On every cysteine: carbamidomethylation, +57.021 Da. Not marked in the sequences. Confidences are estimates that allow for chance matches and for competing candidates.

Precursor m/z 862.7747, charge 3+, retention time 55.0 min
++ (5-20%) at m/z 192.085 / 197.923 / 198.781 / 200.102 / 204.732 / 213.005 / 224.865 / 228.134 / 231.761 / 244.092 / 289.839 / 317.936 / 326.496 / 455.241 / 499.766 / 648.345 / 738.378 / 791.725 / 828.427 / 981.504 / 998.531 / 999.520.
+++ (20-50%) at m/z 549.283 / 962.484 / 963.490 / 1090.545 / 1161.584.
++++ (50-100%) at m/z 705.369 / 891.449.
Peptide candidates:
1) QALNTNITAAINEAAQAWGVTCLR	90%
Calculated monoisotopic mass: 2585.3020 Da; Matched intensity: 72%; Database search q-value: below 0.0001; Protein match: Prohibitin-like protein (CTHT_0041710, G0SAB8); Location: 203-226; Neutral mass: 2585.302 Da; Residues whose order the peaks leave open: Q1-A2, L3-A10, I11-A14, T21-R24
Peak assignments: 549.283 = y4, 648.345 = y5, 705.369 = y6, 891.449 = y7, 962.484 = y8, 1090.545 = y9, 1161.584 = y10, 200.102 = b2, 998.531 = b10, 738.378 = b7-NH3, 981.504 = b10-NH3, 228.134 = int LN, 244.092 = int NE, 963.490 = y8 M+1

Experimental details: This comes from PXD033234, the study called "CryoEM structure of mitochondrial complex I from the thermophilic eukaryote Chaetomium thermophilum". The biological source of the sample is Thermochaetoides thermophila. Sample conditions: material: purified mitochondrial complex I. The digestion used trypsin. Tandem mass spectra were obtained on Orbitrap Fusion Lumos by means of HCD fragmentation.